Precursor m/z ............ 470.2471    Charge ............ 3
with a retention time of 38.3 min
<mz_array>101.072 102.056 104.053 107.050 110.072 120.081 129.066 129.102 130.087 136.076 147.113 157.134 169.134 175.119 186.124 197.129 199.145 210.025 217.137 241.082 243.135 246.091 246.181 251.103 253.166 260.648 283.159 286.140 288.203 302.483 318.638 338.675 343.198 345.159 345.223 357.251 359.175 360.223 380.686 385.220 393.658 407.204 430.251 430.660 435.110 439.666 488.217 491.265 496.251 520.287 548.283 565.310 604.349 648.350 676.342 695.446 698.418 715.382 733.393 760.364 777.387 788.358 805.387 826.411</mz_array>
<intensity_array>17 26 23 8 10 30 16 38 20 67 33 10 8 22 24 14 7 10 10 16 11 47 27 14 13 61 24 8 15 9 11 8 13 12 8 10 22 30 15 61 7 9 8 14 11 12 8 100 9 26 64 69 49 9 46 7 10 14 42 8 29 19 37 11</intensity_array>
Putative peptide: LRDYQELMNVK, probability 0.99
PTMs: none; Chemical formula: C61H101N17O19S; Explained intensity: 63%; Bond coverage: 8 of 10; Termini: one end was not made by the enzyme
Ions assigned:
m/z 147.11: y(1) +K
m/z 246.18: y(2) +V
m/z 360.22: y(3) +N
m/z 491.27: y(4) +M
m/z 604.35: y(5) +L
m/z 733.39: y(6) +E
m/z 385.22: b(3) +LRD
m/z 548.28: b(4) +Y
m/z 676.34: b(5) +Q
m/z 338.68: b(5)^2+
m/z 805.39: b(6) +E
m/z 129.10: y(1)-H2O
m/z 130.09: y(1)-NH3
m/z 343.20: y(3)-NH3
m/z 715.38: y(6)-H2O
m/z 253.17: b(2)-NH3
m/z 788.36: b(6)-NH3
m/z 520.29: a(4)
m/z 648.35: a(5)
m/z 777.39: a(6)
m/z 243.14: int. EL
m/z 246.09: int. MN
m/z 345.16: int. MNV
m/z 359.18: int. LMN
m/z 488.22: int. ELMN
m/z 101.07: Q immonium
m/z 102.06: E immonium
m/z 104.05: M immonium
m/z 136.08: Y immonium

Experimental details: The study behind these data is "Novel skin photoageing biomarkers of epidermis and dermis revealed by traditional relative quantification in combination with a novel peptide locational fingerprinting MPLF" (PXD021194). Sample organism: Homo sapiens. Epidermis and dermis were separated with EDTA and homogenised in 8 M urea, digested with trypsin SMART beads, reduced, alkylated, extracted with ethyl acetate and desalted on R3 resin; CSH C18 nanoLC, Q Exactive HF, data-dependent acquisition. Sample conditions: material: skin epidermis. Digestion protease: trypsin. The peptide ions were fragmented by HCD.